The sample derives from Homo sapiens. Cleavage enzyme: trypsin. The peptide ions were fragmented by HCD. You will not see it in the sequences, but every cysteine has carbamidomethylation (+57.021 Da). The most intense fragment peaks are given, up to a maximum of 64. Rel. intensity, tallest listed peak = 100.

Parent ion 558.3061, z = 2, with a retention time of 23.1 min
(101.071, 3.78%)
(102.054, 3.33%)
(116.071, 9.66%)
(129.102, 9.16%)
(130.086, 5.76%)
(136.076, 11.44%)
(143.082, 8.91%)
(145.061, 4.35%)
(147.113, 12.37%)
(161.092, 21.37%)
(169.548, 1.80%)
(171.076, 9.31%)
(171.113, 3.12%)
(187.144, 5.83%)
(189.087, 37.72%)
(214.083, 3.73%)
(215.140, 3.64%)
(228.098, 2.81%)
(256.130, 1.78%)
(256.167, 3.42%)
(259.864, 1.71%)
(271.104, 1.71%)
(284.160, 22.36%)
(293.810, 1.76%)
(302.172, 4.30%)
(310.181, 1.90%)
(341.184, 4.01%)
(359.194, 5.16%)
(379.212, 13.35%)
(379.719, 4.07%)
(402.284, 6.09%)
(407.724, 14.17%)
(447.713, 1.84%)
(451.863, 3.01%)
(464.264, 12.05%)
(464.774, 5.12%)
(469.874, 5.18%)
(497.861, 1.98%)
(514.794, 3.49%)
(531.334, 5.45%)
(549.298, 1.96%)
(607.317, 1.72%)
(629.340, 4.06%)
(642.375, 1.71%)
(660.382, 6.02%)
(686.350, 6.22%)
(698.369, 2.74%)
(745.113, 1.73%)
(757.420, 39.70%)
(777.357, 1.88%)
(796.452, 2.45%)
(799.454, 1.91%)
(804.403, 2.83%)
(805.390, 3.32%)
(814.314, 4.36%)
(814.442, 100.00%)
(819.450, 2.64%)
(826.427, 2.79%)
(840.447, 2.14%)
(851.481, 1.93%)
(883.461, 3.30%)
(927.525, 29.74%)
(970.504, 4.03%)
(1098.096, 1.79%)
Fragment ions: 147.113: y1, 402.284: y3, 531.334: y4, 757.420: y6, 379.212: y6++, 814.442: y7, 407.724: y7++, 927.525: y8, 464.264: y8++, 514.794: y9++, 189.087: b2, 302.172: b3, 359.194: b4, 129.102: y1-H2O, 130.086: y1-NH3, 171.076: b2-H2O, 284.160: b3-H2O, 341.184: b4-H2O, 161.092: a2, 549.298: parent-H2O++, 171.113: int(LG), 187.144: int(TL-CO), 215.140: int(TL), 102.054: immonium E
ID: STLGPEEVRK 0.99
Bond coverage: 7 of 9; Protein match: HEAT repeat-containing protein 5B (HEATR5B, Q9P2D3); Protein's organism: Homo sapiens; Measured neutral mass: 1114.598 Da; Residues the ladder does not order: P5-E6, V8-R9